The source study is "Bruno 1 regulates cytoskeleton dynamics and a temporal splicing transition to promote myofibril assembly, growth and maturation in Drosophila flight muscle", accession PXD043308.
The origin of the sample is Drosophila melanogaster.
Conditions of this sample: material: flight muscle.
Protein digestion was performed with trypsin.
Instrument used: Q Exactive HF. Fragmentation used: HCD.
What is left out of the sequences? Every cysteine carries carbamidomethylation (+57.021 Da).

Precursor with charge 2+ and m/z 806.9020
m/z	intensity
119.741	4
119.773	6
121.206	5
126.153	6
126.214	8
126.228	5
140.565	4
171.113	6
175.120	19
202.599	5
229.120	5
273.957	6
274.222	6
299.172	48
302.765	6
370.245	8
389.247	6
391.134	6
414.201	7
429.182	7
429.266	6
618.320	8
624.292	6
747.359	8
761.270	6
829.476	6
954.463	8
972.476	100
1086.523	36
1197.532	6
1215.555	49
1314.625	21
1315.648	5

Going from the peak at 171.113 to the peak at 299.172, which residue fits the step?
Between the peaks lies a gap of 128.059, matching glutamine (Q), for which the residue mass is 128.059.

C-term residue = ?
That is arginine (R).

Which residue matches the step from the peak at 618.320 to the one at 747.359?
gap=129.039; residue=glutamate (E); residue mass=129.043

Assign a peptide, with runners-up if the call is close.
IGQVENPQENDTIR [0.99]

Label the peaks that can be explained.
972.476 y8; 1215.555 y10; 299.172 b3; 1086.523 y9; 1314.625 y11; 175.120 y1; 954.463 y8-H2O; 618.320 y5; 747.359 y6; 414.201 GQVE internal; 1197.532 y10-H2O; 624.292 b6-NH3; 389.247 y3; 171.113 b2; 229.120 VE internal